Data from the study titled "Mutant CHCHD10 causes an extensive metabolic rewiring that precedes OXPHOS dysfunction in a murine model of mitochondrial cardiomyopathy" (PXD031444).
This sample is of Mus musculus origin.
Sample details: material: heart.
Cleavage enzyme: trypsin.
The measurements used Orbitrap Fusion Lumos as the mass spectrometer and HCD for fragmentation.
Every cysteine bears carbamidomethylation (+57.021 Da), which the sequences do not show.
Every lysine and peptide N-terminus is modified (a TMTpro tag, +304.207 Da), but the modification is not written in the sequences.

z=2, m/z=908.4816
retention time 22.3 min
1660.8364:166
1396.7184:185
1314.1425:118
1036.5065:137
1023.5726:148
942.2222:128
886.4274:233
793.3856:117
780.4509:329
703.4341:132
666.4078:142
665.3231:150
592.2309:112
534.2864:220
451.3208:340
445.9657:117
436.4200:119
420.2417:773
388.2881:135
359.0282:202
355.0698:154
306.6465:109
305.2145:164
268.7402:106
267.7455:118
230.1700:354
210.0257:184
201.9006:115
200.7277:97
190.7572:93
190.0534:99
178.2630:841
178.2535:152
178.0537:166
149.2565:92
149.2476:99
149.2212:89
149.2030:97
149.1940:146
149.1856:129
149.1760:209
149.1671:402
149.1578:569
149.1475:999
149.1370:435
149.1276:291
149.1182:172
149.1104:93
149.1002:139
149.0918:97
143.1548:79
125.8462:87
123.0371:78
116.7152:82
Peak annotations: 451.3208 (y(1) +K), 666.4078 (y(3) +NT), 780.4509 (y(4) +N), 1023.5726 (y(7) +SGV), 1396.7184 (y(10) +NMQ), 420.2417 (b(1) +N[Deamidated]), 534.2864 (b(2) +N), 665.3231 (b(3) +M), 793.3856 (b(4) +Q), 1036.5065 (b(7) +SGV), 305.2145 (cleaved tag)
Interpretation: N[Deamidated]NMQSGVNNTK (99%)
Precursor mass error: +2.5 ppm | Explained intensity: 24% | Bonds covered: 7 of 10 | Neutral mass: 1814.949 Da